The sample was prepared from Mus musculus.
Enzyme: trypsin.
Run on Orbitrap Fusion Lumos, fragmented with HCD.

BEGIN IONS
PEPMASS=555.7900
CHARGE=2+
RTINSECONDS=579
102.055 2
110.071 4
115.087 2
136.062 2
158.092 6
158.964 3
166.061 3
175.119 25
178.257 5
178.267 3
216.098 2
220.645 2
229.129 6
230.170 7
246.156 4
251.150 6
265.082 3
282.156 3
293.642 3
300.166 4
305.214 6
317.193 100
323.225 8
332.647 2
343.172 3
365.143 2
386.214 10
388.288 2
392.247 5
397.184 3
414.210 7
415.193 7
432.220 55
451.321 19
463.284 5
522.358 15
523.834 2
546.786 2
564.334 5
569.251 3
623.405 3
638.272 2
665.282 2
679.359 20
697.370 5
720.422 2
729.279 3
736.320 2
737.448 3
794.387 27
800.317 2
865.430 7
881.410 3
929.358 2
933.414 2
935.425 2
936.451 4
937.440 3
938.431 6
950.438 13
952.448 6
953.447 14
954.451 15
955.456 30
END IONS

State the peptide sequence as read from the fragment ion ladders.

For the precursor at m/z 555.7900 in charge state 2+, the neutral mass is 1109.565 Da.

Beginning at water plus a proton (19.018), read the y ions from the C-terminus:
y1 175.119: +156.101 = R
y2 246.156: +71.037 = A
y3 317.193: +71.037 = A
y4 432.220: +115.027 = perhaps D
Last y ion to MH+: 678.35 = residues not identified by this step

b ladder (N-terminus first), start = proton (1.007):
b1 392.247: +391.240 = S with the terminal +304.21
b2 463.284: +71.037 = A
b3 564.334: +101.050 = T
b4 679.359: +115.025 = D
b5 794.387: +115.028 = perhaps D
b6 865.430: +71.043 = A
Gap from the last b ion to MH+ - H2O: 227.13 = a gap, perhaps A + R, or L/I + N, or Q + V

That gives (tmtpro)-SATD[gap 115.028]AAR; these steps do not settle the rest.

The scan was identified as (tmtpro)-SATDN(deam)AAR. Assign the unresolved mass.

115.028 = N(deam) (calculated 115.027)
Whole peptide: calculated 1109.564 Da, measured 1109.565.

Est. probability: 0.99
Peak identities: 317.193 [y3], 432.220 [y4], 794.387 [b5], 175.119 [y1], 679.359 [b4], 415.193 [y4-NH3], 414.210 [y4-H2O], 865.430 [b6], 229.129 [y2-NH3], 158.092 [y1-NH3], 305.214 [whole tag], 392.247 [b1], 463.284 [b2], 564.334 [b3], 246.156 [y2], 300.166 [y3-NH3], 546.786 [prec-H2O++]